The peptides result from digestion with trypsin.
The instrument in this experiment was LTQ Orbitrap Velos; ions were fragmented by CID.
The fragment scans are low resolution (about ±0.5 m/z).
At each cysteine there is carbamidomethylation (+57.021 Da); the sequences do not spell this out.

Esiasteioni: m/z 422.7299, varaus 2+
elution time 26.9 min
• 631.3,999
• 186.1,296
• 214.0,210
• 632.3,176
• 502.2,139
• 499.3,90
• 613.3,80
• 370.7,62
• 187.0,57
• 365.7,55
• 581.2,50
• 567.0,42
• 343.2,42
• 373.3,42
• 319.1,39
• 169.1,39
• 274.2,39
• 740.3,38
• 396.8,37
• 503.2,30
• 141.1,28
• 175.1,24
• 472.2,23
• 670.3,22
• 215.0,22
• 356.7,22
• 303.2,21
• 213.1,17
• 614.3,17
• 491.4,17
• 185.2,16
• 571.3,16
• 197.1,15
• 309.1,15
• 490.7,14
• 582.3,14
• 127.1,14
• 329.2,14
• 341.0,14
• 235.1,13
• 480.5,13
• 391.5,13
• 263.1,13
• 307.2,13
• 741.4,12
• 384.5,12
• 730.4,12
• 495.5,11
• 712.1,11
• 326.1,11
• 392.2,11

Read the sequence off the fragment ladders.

The neutral mass is 843.445 Da for the 2+ precursor at m/z 422.7299.

y series, reading in from the C-terminus, initial value water plus a proton (19.018):
y1 175.1: +156.1 = R
y2 274.2: +99.1 = V
y3 373.3: +99.1 = V
y4 502.2: +128.9 = E
y5 631.3: +129.1 = E
Beyond the last y ion, up to the whole peptide (MH+): 213.2 = a gap that may be G + R, or N + V (this step gives no order)

From the N-terminus, the b series, with one proton (1.007) as its origin:
b? 214.0: +213.0 = a gap that may be G + R, or N + V (this step gives no order)
b? 343.2: +129.2 = E
b? 472.2: +129.0 = E
b? 670.3: +198.1 = a gap that may be P + T, or V + V (this step gives no order)
Step from the final b ion to the whole peptide (MH+ - H2O): 156.1 = R

The steps fix [gap 213.0]EEVVR, where a mass stands for residues that they leave open.

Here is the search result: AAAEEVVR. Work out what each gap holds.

The gap of 213.0 is AAA, calculated 213.111.
Its calculated mass is 843.445 Da, and the precursor gives 843.445.

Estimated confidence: almost certain
Annotation: 175.1 = y1, 186.1 = a3, 214.0 = b3, 274.2 = y2, 343.2 = b4, 373.3 = y3, 472.2 = b5, 502.2 = y4, 503.2 = y4+i, 613.3 = y5-H2O, 631.3 = y5, 632.3 = y5+i, 670.3 = b7